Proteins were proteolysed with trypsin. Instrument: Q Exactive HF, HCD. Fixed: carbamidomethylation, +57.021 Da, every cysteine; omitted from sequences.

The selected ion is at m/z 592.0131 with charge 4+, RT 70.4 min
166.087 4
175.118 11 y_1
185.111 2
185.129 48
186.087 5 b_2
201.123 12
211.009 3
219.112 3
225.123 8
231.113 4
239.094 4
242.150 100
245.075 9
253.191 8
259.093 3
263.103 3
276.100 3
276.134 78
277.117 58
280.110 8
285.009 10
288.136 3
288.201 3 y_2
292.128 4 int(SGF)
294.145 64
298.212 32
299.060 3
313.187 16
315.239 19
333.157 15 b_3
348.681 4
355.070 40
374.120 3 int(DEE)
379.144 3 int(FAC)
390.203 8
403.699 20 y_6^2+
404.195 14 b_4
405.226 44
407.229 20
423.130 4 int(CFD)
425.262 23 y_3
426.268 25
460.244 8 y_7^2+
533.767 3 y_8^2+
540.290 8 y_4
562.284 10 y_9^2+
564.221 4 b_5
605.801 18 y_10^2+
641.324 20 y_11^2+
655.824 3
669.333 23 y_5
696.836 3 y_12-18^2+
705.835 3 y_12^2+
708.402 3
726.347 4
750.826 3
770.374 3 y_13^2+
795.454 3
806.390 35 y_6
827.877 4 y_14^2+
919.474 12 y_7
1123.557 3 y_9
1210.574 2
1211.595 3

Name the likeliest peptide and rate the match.
NAFACFDEEASGFIHEDHLR (firm)

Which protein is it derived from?
Myosin regulatory light polypeptide 9 (MYL9, P24844), residues 105 to 124.

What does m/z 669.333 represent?
The ion observed at m/z 669.333 is y_5. It represents the last 5 residues (EDHLR), charge 1+.

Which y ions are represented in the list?
y1, y2, y3, y4, y5, y6, y7, y8, y9, y10, y11, y12, y13 and y14.

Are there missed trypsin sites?
None.